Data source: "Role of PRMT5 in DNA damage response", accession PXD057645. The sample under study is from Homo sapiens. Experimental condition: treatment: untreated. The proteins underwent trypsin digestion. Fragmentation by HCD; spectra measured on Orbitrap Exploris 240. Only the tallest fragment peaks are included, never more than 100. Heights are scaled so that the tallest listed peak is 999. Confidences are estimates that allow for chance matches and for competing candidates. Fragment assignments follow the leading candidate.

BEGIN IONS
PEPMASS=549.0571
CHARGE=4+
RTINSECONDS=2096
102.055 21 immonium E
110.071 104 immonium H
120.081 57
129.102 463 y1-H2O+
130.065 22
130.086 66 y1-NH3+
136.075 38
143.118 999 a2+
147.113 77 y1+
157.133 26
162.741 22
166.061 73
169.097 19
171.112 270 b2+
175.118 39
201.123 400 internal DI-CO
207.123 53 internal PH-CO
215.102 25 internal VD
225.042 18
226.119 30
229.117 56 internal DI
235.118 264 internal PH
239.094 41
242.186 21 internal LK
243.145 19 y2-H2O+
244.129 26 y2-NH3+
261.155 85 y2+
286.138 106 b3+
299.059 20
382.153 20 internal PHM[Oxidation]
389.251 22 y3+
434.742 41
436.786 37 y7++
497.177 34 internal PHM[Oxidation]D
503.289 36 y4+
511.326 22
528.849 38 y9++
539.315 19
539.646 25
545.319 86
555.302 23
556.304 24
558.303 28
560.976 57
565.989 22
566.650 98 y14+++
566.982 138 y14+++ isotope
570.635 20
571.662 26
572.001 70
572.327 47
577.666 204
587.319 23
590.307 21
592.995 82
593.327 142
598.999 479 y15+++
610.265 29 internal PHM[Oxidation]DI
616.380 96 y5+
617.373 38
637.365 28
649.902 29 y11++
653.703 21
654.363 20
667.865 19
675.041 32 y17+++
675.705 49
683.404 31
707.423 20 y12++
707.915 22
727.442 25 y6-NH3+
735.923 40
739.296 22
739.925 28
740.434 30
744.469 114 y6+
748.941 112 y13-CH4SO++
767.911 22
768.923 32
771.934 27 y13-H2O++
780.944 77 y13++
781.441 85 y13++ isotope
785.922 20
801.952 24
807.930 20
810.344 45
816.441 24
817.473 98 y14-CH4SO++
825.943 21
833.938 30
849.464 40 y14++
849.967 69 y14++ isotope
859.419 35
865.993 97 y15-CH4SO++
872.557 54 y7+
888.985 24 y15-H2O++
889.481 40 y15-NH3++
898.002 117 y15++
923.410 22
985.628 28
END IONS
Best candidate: AVDIPHM[Oxidation]DIEALKKLNKNK (very high, 99%)
Theoretical neutral mass: 2192.1987 Da
Matched intensity: 71%
Bond coverage: 15 of 18
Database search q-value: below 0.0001
Precursor neutral mass: 2192.199 Da
Residues the ladder does not order: A1-V2, I9-E10, A11-L12